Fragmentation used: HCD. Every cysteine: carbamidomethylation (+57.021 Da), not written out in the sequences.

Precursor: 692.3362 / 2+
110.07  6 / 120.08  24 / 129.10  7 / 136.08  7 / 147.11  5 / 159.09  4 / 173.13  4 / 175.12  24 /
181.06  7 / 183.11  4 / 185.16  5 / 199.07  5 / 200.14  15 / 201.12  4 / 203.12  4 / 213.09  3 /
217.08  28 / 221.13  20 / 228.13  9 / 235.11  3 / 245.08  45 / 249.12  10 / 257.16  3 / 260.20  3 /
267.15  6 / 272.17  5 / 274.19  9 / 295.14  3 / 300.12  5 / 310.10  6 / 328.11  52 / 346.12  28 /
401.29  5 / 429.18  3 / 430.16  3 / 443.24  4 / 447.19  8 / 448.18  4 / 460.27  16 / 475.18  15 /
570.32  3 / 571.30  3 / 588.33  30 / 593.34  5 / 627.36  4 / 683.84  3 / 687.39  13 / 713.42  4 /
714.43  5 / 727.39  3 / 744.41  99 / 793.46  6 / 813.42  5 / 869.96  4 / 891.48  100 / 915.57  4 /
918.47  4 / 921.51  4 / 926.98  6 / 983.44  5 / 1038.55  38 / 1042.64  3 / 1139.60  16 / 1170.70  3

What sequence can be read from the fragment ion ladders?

The 2+ precursor ion, m/z 692.3362, has neutral mass 1382.658 Da.

y-ion series, C-terminus onward, starting at 19.018 (water plus a proton):
y1 175.12: +156.10 = R
y2 274.19: +99.07 = V
y3 460.27: +186.08 = W
y4 588.33: +128.06 = Q
y5 687.39: +99.06 = V
y6 744.41: +57.02 = G
y7 891.48: +147.07 = F
y8 1038.55: +147.07 = F
y9 1139.60: +101.05 = T
Mass difference, last y ion to MH+: 244.07 = a gap (could be D + E, in either order)

Series: b; read from: N-terminus; start: a proton (1.007):
b2 245.08: +244.07 = a gap (could be D + E, or M(+15.99) + P, in either order)
b3 346.12: +101.04 = T

So far the sequence reads <gap 244.07>TFFGVQWVR, with masses in place of the unread parts.

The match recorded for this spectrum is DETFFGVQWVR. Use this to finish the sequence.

DE weighs 244.070, for the gap of 244.07.
The whole peptide comes to 1382.662 Da, against 1382.658 measured.

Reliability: 99%
Peak identities:
m/z 120.08: F immonium
m/z 159.09: W immonium
m/z 175.12: y1
m/z 200.14: int. VQ-CO
m/z 217.08: a2
m/z 221.13: int. TF-CO
m/z 228.13: int. VQ
m/z 245.08: b2
m/z 249.12: int. TF
m/z 257.16: y2-NH3
m/z 267.15: int. FF-CO
m/z 274.19: y2
m/z 295.14: int. FF
m/z 328.11: b3-H2O
m/z 346.12: b3
m/z 443.24: y3-NH3
m/z 460.27: y3
m/z 475.18: b4-H2O
m/z 570.32: y4-H2O
m/z 571.30: y4-NH3
m/z 588.33: y4
m/z 687.39: y5
m/z 727.39: y6-NH3
m/z 744.41: y6
m/z 891.48: y7
m/z 1038.55: y8
m/z 1139.60: y9